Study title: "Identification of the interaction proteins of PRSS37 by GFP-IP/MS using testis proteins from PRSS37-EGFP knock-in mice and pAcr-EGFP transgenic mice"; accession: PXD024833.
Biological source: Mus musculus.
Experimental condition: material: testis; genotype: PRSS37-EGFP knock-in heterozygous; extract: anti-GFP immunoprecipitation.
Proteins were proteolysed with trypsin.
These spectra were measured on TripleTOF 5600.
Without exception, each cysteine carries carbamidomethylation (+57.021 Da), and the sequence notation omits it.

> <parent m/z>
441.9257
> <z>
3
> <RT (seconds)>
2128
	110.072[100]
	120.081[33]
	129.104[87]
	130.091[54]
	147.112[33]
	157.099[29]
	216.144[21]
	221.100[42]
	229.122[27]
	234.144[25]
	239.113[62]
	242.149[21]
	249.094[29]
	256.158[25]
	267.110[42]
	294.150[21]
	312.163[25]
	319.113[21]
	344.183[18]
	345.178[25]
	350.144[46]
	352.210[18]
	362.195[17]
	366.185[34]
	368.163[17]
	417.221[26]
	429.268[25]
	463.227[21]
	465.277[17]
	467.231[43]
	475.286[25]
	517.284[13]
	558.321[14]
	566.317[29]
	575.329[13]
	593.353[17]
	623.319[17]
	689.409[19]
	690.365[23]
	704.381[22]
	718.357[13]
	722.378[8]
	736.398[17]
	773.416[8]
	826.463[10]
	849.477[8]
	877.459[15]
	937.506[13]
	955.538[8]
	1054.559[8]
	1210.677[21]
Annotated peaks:
m/z 110.072: Imm-H
m/z 147.112: y1
m/z 234.144: y2
m/z 345.178: y3-NH3
m/z 465.277: int. HTLL
m/z 475.286: y4
m/z 689.409: y6
m/z 736.398: b7
m/z 826.463: y7
m/z 849.477: b8
m/z 937.506: y8-H2O
m/z 1210.677: y11
Candidate peptides:
#1 IGVVEHTLLQSK | 0.99
Modifications: none | Molecular formula: C59H102N16O18 | Precursor error: -0.4 ppm | Matched intensity: 24% | Bond coverage: 7 of 11 | Species: Mus musculus | Neutral mass: 1322.755 Da | Order not shown by the fragments: G2-E5, L9-Q10